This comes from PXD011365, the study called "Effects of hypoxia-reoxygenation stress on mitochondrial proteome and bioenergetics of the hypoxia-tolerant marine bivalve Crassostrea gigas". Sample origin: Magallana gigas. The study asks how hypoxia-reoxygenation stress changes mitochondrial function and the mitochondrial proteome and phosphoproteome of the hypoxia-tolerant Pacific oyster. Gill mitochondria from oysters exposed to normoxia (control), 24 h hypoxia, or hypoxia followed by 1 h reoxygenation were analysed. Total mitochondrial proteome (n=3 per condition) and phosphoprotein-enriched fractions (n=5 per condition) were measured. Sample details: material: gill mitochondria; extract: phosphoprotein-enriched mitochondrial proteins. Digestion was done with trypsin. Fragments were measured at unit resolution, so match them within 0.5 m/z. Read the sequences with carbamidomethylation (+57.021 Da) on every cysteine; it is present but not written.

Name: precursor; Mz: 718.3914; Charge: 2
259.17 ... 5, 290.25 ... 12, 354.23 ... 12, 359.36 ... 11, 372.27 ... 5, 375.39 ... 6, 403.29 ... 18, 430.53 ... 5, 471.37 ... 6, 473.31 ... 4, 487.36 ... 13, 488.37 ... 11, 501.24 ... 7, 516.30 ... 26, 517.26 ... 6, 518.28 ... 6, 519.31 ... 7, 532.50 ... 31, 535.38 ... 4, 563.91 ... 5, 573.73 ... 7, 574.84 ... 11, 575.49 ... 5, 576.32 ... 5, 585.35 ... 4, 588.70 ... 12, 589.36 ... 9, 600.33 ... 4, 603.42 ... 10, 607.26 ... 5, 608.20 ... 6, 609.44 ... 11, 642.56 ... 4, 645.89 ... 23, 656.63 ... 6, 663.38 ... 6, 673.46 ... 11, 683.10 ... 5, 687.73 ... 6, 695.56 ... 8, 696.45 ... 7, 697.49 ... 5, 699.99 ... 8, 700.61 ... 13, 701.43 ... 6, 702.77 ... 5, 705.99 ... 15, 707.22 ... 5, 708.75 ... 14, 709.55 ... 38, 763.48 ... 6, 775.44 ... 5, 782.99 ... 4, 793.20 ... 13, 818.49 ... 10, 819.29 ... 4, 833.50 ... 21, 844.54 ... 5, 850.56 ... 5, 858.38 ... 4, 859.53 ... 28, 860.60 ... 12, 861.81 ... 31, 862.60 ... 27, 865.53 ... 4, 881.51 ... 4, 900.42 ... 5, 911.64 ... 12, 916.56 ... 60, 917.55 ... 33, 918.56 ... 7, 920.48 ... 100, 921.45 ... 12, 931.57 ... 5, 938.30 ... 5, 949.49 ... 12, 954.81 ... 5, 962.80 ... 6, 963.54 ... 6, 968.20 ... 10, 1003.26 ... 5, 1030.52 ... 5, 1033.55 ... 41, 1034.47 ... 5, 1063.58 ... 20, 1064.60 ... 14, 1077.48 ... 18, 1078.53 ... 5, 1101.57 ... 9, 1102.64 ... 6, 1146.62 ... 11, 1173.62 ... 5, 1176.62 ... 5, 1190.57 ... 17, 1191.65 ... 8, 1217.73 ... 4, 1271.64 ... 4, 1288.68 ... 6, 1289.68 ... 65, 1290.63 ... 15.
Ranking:
- AFALLSCWQLVK | very high
Modifications: only the fixed ones | Elemental formula: C68H106N16O16S | Monoisotopic mass: 1434.7693 Da | Matched intensity: 42% | Precursor neutral mass: 1434.768 Da
What each peak is: 920.48 is y7+; 1289.68 is b11+; 1033.55 is y8+; 709.55 is parent-H2O++; 516.30 is b5+; 833.50 is y6+; 403.29 is b4+; 1077.48 is b9+; 1190.57 is b10+; 1290.63 is b11+ M+1; 487.36 is y4+; 921.45 is y7+ M+1; 949.49 is b8+; 290.25 is b3+; 673.46 is y5+; 359.36 is y3+; 1146.62 is y9+; 609.44 is y10++; 603.42 is b6+; 1191.65 is b10+ M+1; 763.48 is b7+; 1034.47 is y8+ M+1; 1173.62 is b10-NH3+; 1078.53 is b9+ M+1; 1217.73 is y10+; 585.35 is b6-H2O+; 1271.64 is b11-H2O+